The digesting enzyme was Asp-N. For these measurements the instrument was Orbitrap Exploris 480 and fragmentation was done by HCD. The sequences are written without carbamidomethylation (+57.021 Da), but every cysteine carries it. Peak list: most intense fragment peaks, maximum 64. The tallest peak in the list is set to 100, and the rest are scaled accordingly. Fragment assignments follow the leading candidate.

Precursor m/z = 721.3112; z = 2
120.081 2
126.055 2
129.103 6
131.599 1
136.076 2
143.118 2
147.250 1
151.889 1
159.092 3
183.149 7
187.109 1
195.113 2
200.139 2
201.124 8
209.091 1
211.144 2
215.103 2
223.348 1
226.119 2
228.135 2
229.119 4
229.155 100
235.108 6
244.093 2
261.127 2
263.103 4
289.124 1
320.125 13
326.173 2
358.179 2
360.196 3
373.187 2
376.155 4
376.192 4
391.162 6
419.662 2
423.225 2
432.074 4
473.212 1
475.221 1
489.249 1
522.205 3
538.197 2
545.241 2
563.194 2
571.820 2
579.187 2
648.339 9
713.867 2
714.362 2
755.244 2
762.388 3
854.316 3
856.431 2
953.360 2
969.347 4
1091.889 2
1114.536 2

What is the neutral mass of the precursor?
1440.608 Da. Working: subtract the proton mass 1.00728 from the m/z, then multiply by 2.

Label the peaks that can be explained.
229.155 (y2+), 360.196 (y3+), 263.103 (b2+), 320.125 (b3+), 391.162 (b4+), 538.197 (b5+), 755.244 (b7+), 854.316 (b8+), 969.347 (b9+), 211.144 (y2-H2O+), 235.108 (a2+), 187.109 (int(VD-CO)), 201.124 (int(DI-CO)), 215.103 (int(VD)), 229.119 (int(DI)), 120.081 (Imm-F)

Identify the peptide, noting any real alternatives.
* DFGAM[Oxidation]GCVDIMPL: 0.95

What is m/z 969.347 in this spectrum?
mz=969.347; ion=b9+; description=the first 9 residues (DFGAMGCVD), charge 1+

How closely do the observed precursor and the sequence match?
The calculated m/z is 721.3116, so the error is -0.6 ppm.